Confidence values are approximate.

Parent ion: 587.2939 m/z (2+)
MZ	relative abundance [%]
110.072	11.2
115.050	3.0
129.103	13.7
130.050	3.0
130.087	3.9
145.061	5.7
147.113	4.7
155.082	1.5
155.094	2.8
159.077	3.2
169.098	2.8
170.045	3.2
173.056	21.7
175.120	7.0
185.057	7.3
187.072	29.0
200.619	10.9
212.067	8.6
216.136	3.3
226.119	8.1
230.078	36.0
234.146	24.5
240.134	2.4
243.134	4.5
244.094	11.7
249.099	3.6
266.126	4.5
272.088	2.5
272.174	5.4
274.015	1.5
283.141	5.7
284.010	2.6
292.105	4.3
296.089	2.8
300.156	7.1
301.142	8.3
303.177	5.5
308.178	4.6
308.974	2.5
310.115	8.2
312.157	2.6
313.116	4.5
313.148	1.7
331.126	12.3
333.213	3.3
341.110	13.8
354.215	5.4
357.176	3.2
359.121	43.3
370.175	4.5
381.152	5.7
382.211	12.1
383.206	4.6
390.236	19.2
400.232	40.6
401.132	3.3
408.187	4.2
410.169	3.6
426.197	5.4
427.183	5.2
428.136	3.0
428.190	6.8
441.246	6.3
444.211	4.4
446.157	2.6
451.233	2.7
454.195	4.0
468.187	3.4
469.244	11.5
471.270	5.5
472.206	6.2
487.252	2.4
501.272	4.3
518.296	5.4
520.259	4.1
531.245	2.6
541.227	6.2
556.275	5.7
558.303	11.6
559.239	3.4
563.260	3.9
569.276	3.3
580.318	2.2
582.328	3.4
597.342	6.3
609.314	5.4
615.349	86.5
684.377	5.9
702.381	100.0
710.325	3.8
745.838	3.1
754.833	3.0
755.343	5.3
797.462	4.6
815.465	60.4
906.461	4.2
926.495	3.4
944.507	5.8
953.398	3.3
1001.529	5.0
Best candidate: DGGELSPQGVSK
Match confidence: 0.99
Other possibilities: none close
Elemental formula: C48H80N14O20 | Monoisotopic mass: 1172.5673 Da | Mass error: +5.0 ppm | Explained intensity: 68% | Cleavages seen: 10 of 11 | From protein: Raftlin (RFTN1, Q14699) | Location: 245-256 | Species: Homo sapiens | Precursor neutral mass: 1172.573 Da | Order taken from the database: D1-G2
Assignments:
m/z 702.381: y7
m/z 615.349: y6
m/z 815.465: y8
m/z 359.121: b4
m/z 230.078: b3
m/z 187.072: internal GE
m/z 234.146: y2
m/z 173.056: b2
m/z 390.236: y4
m/z 341.110: b4-18
m/z 129.103: y1-18
m/z 331.126: a4
m/z 382.211: internal PQGV
m/z 244.094: internal GGE
m/z 469.244: internal PQGVS
m/z 212.067: b3-18
m/z 226.119: internal PQ
m/z 300.156: internal GEL
m/z 597.342: y6-18
m/z 472.206: b5
m/z 541.227: b6-18
m/z 944.507: y9
m/z 145.061: a2
m/z 283.141: internal PQG
m/z 518.296: y5
m/z 1001.529: y10
m/z 147.113: y1
m/z 308.178: y6(2+)
m/z 797.462: y8-18
m/z 370.175: internal SPQG
m/z 243.134: internal EL
m/z 444.211: a5
m/z 501.272: y10(2+)
m/z 454.195: b5-18
m/z 130.087: y1-17
m/z 926.495: y9-18
m/z 559.239: b6
m/z 216.136: y2-18
m/z 333.213: y3
m/z 159.077: internal GE-28
m/z 357.176: internal GGEL
m/z 115.050: internal GG
m/z 531.245: a6

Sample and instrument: Source species: Homo sapiens. The spectra were recorded with HCD fragmentation.